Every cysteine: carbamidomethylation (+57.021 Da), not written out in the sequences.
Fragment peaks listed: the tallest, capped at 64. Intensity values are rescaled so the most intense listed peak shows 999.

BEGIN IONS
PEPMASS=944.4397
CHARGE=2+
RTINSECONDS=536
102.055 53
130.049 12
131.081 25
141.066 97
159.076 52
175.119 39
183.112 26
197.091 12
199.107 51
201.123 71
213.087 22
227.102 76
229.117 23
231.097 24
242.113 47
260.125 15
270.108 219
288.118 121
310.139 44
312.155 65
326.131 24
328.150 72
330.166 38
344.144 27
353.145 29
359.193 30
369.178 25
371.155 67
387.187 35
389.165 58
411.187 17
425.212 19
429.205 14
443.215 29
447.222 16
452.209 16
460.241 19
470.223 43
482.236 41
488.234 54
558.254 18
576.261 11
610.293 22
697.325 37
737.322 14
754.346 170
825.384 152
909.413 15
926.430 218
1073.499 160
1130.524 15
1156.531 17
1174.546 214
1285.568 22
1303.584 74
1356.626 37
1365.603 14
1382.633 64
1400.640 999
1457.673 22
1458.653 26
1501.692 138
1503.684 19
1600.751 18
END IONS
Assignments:
m/z 175.119: y1 +R
m/z 425.212: y3 +SY
m/z 482.236: y4 +G
m/z 610.293: y5 +Q
m/z 697.325: y6 +S
m/z 754.346: y7 +G
m/z 825.384: y8 +A
m/z 926.430: y9 +T
m/z 1073.499: y10 +F
m/z 1174.546: y11 +T
m/z 1303.584: y12 +E
m/z 1400.640: y13 +P
m/z 1501.692: y14 +T
m/z 1600.751: y15 +V
m/z 159.076: b2 +GT
m/z 288.118: b3 +E
m/z 387.187: b4 +V
m/z 488.234: b5 +T
m/z 737.322: y7-NH3
m/z 909.413: y9-NH3
m/z 1156.531: y11-H2O
m/z 1285.568: y12-H2O
m/z 1382.633: y13-H2O
m/z 141.066: b2-H2O
m/z 270.108: b3-H2O
m/z 369.178: b4-H2O
m/z 470.223: b5-H2O
m/z 131.081: a2
m/z 260.125: a3
m/z 359.193: a4
m/z 460.241: a5
m/z 183.112: int(VT-H2O)
m/z 199.107: int(TP)
m/z 201.123: int(VT)
m/z 213.087: int(TE-H2O)
m/z 227.102: int(PE)
m/z 229.117: int(EV)
m/z 231.097: int(TE)
m/z 310.139: int(TPE-H2O)
m/z 312.155: int(TEV-H2O)
m/z 328.150: int(TPE)
m/z 330.166: int(TEV)
m/z 576.261: int(PETFT)
m/z 102.055: imm E
Sequence: GTEVTPETFTAGSQGSYR
Certainty: very strong
Precursor error: +0.1 ppm
Share of listed intensity explained: 88%

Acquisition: The sample: material: cells. Enzyme used for proteolysis: trypsin. The experiment used Orbitrap Fusion Lumos as its mass spectrometer.